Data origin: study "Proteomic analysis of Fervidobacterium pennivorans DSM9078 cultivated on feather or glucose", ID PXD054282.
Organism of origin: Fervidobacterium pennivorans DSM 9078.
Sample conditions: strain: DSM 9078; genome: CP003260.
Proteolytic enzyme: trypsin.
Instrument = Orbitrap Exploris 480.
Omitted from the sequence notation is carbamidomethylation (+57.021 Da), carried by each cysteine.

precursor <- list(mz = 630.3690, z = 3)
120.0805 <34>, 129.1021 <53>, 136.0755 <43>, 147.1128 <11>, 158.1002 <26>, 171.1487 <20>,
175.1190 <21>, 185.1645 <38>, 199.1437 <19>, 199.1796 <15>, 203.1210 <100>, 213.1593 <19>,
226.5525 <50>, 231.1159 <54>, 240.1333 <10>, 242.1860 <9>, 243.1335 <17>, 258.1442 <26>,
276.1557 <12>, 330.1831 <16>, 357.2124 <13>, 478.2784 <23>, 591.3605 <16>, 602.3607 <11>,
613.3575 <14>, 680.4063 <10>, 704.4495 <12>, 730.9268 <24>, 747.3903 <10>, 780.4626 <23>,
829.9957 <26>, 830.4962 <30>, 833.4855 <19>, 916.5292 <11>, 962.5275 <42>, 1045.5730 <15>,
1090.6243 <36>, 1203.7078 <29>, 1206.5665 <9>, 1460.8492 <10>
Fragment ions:
175.1190  y(1)+ +R
478.2784  y(4)+ +GVF
591.3605  y(5)+ +I
704.4495  y(6)+ +I
833.4855  y(7)+ +E
962.5275  y(8)+ +E
1090.6243  y(9)+ +K
1203.7078  y(10)+ +L
602.3607  y(10)++
680.4063  y(12)++ +GV
1460.8492  y(13)+ +T
730.9268  y(13)++
780.4626  y(14)++ +V
829.9957  y(15)++ +V
231.1159  b(2)+ +MV
330.1831  b(3)+ +V
203.1210  a(2)+
171.1487  int. VV-CO
185.1645  int. VL-CO
199.1437  int. VV
213.1593  int. VL
240.1333  int. KE-H2O
242.1860  int. LK
243.1335  int. EI
258.1442  int. KE
357.2124  int. VVTG
120.0805  immonium F
830.4962  y(15)++ isotope
Peptide call: MVVVTGVLKEEIIGVFR
Estimated probability: 99%
Modifications: none
Calculated mass: 1888.0856 Da
Bonds covered: 12 of 16
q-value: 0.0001